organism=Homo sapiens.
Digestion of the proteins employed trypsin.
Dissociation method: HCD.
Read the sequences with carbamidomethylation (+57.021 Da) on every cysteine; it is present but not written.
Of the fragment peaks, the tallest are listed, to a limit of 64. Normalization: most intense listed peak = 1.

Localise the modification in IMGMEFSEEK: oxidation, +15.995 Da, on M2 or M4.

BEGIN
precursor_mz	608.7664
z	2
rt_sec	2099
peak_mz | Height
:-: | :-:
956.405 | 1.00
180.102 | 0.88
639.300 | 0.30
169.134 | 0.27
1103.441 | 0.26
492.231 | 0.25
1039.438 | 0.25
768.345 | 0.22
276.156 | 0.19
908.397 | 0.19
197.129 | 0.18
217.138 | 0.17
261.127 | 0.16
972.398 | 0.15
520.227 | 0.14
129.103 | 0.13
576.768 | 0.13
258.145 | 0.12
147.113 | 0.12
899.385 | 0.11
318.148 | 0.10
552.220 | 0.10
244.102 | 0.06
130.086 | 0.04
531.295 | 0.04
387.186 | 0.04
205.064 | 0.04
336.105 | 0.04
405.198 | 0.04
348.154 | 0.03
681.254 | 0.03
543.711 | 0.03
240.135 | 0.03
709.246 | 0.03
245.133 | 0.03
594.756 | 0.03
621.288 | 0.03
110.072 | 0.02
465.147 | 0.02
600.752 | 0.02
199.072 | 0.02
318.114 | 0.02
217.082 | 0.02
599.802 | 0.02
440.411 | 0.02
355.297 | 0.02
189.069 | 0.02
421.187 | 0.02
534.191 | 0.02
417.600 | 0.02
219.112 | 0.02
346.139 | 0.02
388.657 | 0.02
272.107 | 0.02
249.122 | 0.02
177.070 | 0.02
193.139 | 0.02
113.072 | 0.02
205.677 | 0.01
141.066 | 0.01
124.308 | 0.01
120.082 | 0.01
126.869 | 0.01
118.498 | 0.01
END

With the modification at M2, the peptide reads IM(ox)GMEFSEEK. The ions b2+ at 261.127, y7+ at 899.385 and y8+ at 956.405 fit M2 and not M4.

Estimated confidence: 99%
Identified fragments:
y1+: 147.11
y2+: 276.16
y3+: 405.20
y4+: 492.23
y5+: 639.30
y6+: 768.35
y7+: 899.39
y8+: 956.41
y9+: 1103.44
y9++: 552.22
b2+: 261.13
b3+: 318.15
y1-H2O+: 129.10
y1-NH3+: 130.09
y2-H2O+: 258.15
y3-H2O+: 387.19
y5-H2O+: 621.29
y9-CH4SO+: 1039.44
y9-CH4SO++: 520.23
y9-NH3++: 543.71
b2-CH4SO+: 197.13
parent-CH4SO++: 576.77
internal-M(ox)G-CO: 177.07
internal-GM: 189.07
internal-SE-H2O: 199.07
internal-M(ox)G: 205.06
internal-SE: 217.08
internal-GME: 318.11
internal-M(ox)GM: 336.11
internal-M(ox)GME: 465.15
Imm-F: 120.08